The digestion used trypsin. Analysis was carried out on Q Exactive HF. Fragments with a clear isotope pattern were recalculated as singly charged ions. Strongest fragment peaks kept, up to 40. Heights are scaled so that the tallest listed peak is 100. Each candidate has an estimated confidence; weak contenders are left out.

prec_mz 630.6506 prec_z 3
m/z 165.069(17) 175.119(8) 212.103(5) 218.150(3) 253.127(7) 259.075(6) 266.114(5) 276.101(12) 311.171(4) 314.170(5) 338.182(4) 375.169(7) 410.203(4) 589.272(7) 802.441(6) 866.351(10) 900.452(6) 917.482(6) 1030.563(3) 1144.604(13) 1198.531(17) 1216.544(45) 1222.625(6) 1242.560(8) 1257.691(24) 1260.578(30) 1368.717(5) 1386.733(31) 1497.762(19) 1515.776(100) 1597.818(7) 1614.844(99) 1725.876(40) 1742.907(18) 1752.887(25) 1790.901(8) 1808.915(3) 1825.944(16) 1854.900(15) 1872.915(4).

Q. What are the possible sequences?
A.
1. M(ox)QVEELNITNEELRR [very high, 99%]

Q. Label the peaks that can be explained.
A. y1+ at 175.119; y7+ at 917.482; y8+ at 1030.563; y9+ at 1144.604; y10+ at 1257.691; y11+ at 1386.733; y12+ at 1515.776; y13+ at 1614.844; y14+ at 1742.907; b2+ at 276.101; b3+ at 375.169; y7-NH3+ at 900.452; y11-H2O+ at 1368.717; y12-H2O+ at 1497.762; y13-NH3+ at 1597.818; y14-NH3+ at 1725.876; b2-CH4SO+ at 212.103; b2-NH3+ at 259.075; b3-CH4SO+ at 311.171

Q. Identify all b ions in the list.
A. b2 and b3.

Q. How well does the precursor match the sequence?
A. m/z (calc) = 630.6510; error = -0.7 ppm.

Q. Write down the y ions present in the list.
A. y1, y7, y8, y9, y10, y11, y12, y13 and y14.